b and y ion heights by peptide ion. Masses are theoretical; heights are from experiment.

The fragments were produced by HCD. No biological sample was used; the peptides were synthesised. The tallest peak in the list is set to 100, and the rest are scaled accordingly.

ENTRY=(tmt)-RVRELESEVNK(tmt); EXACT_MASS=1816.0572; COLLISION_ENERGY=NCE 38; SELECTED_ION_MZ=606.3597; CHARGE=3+
n;m/z;intensité;attribution
1;321.224;40;b3 2+
2;376.276;87;y1
3;385.745;50;b4 2+
4;442.287;10;b5 2+
5;490.319;100;y2
6;506.809;83;b6 2+
7;550.325;13;b7 2+
8;589.387;77;y3
9;614.846;73;b8 2+
10;664.380;20;b9 2+
11;666.870;10;y9 2+
12;716.404;33;y10 2+
13;718.430;23;y4
14;721.402;30;b10 2+
15;770.483;13;b4
16;805.462;57;y5
17;934.504;20;y6
18;1047.588;13;y7
19;1176.631;10;y8

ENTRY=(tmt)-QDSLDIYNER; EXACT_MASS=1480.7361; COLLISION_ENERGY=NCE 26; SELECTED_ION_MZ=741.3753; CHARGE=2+
n;m/z;intensité;attribution
1;175.119;32;y1
2;304.162;4;y2
3;358.229;17;b1
4;418.204;2;y3
5;473.256;48;b2
6;560.288;7;b3
7;581.268;5;y4
8;673.372;7;b4
9;694.352;88;y5
10;788.399;100;b5
11;809.379;5;y6
12;901.483;27;b6
13;922.463;4;y7
14;1009.495;40;y8
15;1064.546;13;b7
16;1124.522;17;y9
17;1178.589;7;b8
18;1307.632;19;b9

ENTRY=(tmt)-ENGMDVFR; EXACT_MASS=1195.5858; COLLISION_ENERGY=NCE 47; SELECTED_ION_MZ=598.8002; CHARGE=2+
n;m/z;intensité;attribution
1;175.119;100;y1
2;322.187;15;y2
3;359.213;31;b1
4;421.256;51;y3
5;473.256;19;b2
6;530.277;40;b3
7;536.283;4;y4
8;661.318;11;b4
9;724.345;3;y6
10;776.345;53;b5
11;838.388;3;y7

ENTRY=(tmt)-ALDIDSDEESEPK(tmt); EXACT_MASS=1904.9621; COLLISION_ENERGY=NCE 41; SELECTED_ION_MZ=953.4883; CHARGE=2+
n;m/z;intensité;attribution
1;301.207;54;b1
2;376.276;18;y1
3;414.291;22;b2
4;473.328;100;y2
5;529.318;100;b3
6;602.371;3;y3
7;642.402;10;b4
8;689.403;8;y4
9;757.429;30;b5
10;818.446;3;y5
11;844.461;4;b6
12;947.488;4;y6
13;959.488;20;b7
14;1062.515;1;y7
15;1088.531;8;b8
16;1149.547;3;y8
17;1217.573;6;b9
18;1264.574;1;y9
19;1304.605;3;b10
20;1433.648;2;b11

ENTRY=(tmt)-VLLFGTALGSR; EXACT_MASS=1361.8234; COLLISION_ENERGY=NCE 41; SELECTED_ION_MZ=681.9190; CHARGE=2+
n;m/z;intensité;attribution
1;175.119;44;y1
2;262.151;6;y2
3;319.172;9;y3
4;329.239;100;b1
5;432.257;12;y4
6;442.323;66;b2
7;503.294;12;y5
8;555.407;57;b3
9;661.363;21;y7
10;702.475;16;b4
11;759.497;16;b5
12;808.431;29;y8
13;860.544;18;b6
14;921.515;16;y9
15;931.581;9;b7
16;1034.599;28;y10
17;1188.719;15;b10

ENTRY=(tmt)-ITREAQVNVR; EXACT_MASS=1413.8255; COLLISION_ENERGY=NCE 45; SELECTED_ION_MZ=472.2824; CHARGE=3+
n;m/z;intensité;attribution
1;175.119;100;y1
2;274.187;11;y2
3;300.705;6;b3 2+
4;343.254;30;b1
5;365.226;7;b4 2+
6;388.230;26;y3
7;400.745;9;b5 2+
8;444.302;15;b2
9;464.774;25;b6 2+
10;487.299;21;y4
11;514.309;5;b7 2+
12;536.797;3;y9 2+
13;571.330;10;b8 2+
14;615.357;11;y5
15;686.394;16;y6
16;815.437;7;y7
17;928.541;2;b6

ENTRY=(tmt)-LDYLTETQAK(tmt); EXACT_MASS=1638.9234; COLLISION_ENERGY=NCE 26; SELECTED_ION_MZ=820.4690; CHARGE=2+
n;m/z;intensité;attribution
1;343.254;32;b1
2;376.276;33;y1
3;447.313;25;y2
4;458.281;100;b2
5;575.371;16;y3
6;621.345;29;b3
7;676.419;30;y4
8;734.429;35;b4
9;805.462;23;y5
10;835.476;16;b5
11;906.509;42;y6
12;964.519;25;b6
13;1019.593;22;y7
14;1065.567;11;b7
15;1182.657;52;y8
16;1193.625;14;b8
17;1264.662;15;b9
18;1297.684;31;y9

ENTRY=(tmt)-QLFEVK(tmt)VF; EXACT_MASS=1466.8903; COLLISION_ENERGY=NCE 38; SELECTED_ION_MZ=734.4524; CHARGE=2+
n;m/z;intensité;attribution
1;358.229;100;b1
2;471.313;50;b2
3;602.379;65;b6 2+
4;618.381;25;b3
5;622.413;32;y3
6;651.913;33;b7 2+
7;721.481;29;y4
8;747.424;62;b4
9;846.492;38;b5
10;850.524;19;y5
11;997.592;25;y6
12;1110.676;25;y7

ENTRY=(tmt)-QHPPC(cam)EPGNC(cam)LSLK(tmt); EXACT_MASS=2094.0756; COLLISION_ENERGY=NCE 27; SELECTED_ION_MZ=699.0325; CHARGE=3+
n;m/z;intensité;attribution
1;358.229;12;b1
2;376.276;38;y1
3;425.216;12;b5 2+
4;489.360;19;y2
5;489.737;54;b6 2+
6;495.288;100;b2
7;538.263;4;b7 2+
8;559.315;62;y8 2+
9;566.774;12;b8 2+
10;576.392;65;y3
11;592.340;4;b3
12;623.795;27;b9 2+
13;689.476;27;y4
14;703.811;27;b10 2+
15;760.353;15;b11 2+
16;800.905;69;y12 2+
17;803.869;12;b12 2+
18;869.434;4;y13 2+
19;963.549;8;y6
20;978.466;31;b6
21;1020.571;4;y7
22;1117.624;23;y8

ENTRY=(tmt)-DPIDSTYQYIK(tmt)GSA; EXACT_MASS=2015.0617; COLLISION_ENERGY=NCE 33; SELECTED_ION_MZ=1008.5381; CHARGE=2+
n;m/z;intensité;attribution
1;345.197;100;b1
2;442.250;4;b2
3;555.334;9;b3
4;591.366;32;y4
5;670.361;55;b4
6;704.450;15;y5
7;757.393;7;b5
8;836.443;3;y13 2+
9;858.441;6;b6
10;867.514;14;y6
11;891.988;25;b11 2+
12;920.498;9;b12 2+
13;964.014;8;b13 2+
14;995.572;8;y7
15;1021.504;7;b7
16;1149.562;11;b8
17;1158.636;6;y8
18;1259.683;4;y9
19;1312.626;9;b9
20;1346.715;19;y10
21;1425.710;6;b10
22;1461.742;6;y11
23;1671.879;16;y13

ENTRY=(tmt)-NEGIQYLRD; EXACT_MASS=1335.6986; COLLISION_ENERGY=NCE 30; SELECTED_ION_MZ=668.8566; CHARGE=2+
n;m/z;intensité;attribution
1;290.146;6;y2
2;344.213;13;b1
3;403.230;5;y3
4;473.256;30;b2
5;530.277;13;b3
6;566.293;3;y4
7;602.338;100;b8 2+
8;643.361;25;b4
9;694.352;6;y5
10;771.420;39;b5
11;864.457;26;y7
12;934.483;26;b6
13;993.500;8;y8
14;1047.567;10;b7

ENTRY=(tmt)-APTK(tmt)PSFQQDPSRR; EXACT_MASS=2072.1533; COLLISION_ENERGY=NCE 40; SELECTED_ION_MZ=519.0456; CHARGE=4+
n;m/z;intensité;attribution
1;175.119;20;y1
2;209.630;2;y3 2+
3;258.156;100;y4 2+
4;301.207;17;b1
5;418.252;3;y3
6;428.786;26;b4 2+
7;515.305;11;y4
8;520.829;11;b6 2+
9;591.658;5;y13 3+
10;594.363;5;b7 2+
11;609.305;2;y10 2+
12;630.332;1;y5
13;633.688;1;b13 3+
14;658.392;4;b8 2+
15;722.422;1;b9 2+
16;779.935;9;b10 2+

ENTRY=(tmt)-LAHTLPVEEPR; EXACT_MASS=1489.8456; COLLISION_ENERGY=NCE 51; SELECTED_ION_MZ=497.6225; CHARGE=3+
n;m/z;intensité;attribution
1;175.119;25;y1
2;272.172;48;y2
3;276.179;14;b3 2+
4;326.703;5;b4 2+
5;343.254;59;b1
6;401.214;3;y3
7;414.291;100;b2
8;530.257;4;y4
9;551.350;9;b3
10;629.325;4;y5
11;726.378;6;y6

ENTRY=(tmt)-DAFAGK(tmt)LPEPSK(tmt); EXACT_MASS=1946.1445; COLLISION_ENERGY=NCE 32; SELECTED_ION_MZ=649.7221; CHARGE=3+
n;m/z;intensité;attribution
1;280.684;3;y3 2+
2;345.197;13;b1
3;376.276;7;y1
4;393.732;3;y5 2+
5;416.234;7;b2
6;450.274;1;y6 2+
7;463.308;3;y2
8;524.813;45;b6 2+
9;560.361;64;y3
10;563.303;9;b3
11;581.355;100;b7 2+
12;628.903;3;y7 2+
13;629.882;3;b8 2+
14;634.340;8;b4
15;657.413;11;y8 2+
16;689.403;5;y4
17;691.361;2;b5
18;692.932;12;y9 2+
19;694.403;66;b9 2+
20;742.929;2;b10 2+
21;766.466;10;y10 2+
22;786.456;74;y5
23;801.985;20;y11 2+
24;899.540;8;y6
25;1048.619;3;b6
26;1161.703;4;b7
27;1387.799;3;b9